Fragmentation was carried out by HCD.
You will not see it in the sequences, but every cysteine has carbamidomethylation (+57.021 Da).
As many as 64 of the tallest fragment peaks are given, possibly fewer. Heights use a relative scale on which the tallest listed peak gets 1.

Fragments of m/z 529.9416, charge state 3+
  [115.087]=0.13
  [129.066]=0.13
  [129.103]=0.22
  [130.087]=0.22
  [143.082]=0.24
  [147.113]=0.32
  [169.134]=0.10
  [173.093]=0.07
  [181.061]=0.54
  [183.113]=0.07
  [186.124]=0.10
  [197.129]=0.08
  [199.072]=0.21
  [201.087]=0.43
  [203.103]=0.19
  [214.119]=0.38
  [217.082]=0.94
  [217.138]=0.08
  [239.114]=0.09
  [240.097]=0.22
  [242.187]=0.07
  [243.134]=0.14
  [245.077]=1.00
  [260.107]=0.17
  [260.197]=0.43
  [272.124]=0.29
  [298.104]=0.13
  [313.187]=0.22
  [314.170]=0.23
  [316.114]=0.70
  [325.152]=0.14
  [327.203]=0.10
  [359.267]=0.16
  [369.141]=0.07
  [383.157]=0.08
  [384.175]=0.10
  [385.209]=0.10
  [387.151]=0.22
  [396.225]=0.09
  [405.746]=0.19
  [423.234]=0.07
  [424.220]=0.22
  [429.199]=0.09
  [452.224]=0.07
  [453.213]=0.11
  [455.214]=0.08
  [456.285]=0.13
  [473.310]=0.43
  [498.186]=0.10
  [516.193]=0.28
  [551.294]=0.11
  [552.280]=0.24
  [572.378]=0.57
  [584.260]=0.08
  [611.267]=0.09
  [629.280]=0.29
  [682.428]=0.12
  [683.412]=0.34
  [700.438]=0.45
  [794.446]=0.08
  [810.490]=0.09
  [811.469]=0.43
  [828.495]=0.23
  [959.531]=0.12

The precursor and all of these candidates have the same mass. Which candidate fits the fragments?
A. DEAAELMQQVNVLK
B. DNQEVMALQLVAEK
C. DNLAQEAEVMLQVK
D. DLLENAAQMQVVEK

The peptide is DEAAELMQQVNVLK (A). Ion types: b and y; matched: 13 for A, 1 for B, 1 for C and 1 for D.

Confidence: 0.99
Identified fragments:
| m/z | ion |
|---|---|
| 115.087 | int(AA-CO) |
| 129.103 | y1-H2O |
| 130.087 | y1-NH3 |
| 143.082 | int(AA) |
| 147.113 | y1 |
| 173.093 | int(EA-CO) |
| 186.124 | int(VN-CO) |
| 201.087 | int(EA) |
| 214.119 | int(VN) |
| 217.082 | a2 |
| 242.187 | y2-H2O |
| 243.134 | int(EL) |
| 245.077 | b2 |
| 260.107 | int(MQ) |
| 260.197 | y2 |
| 272.124 | int(EAA) |
| 298.104 | b3-H2O |
| 313.187 | int(VNV) |
| 314.170 | int(AEL) |
| 316.114 | b3 |
| 327.203 | int(NVL) |
| 359.267 | y3 |
| 369.141 | b4-H2O |
| 385.209 | int(AAEL) |
| 387.151 | b4 |
| 456.285 | y4-NH3 |
| 473.310 | y4 |
| 498.186 | b5-H2O |
| 516.193 | b5 |
| 572.378 | y5 |
| 611.267 | b6-H2O |
| 629.280 | b6 |
| 683.412 | y6-NH3 |
| 700.438 | y6 |
| 811.469 | y7-NH3 |
| 828.495 | y7 |
| 959.531 | y8 |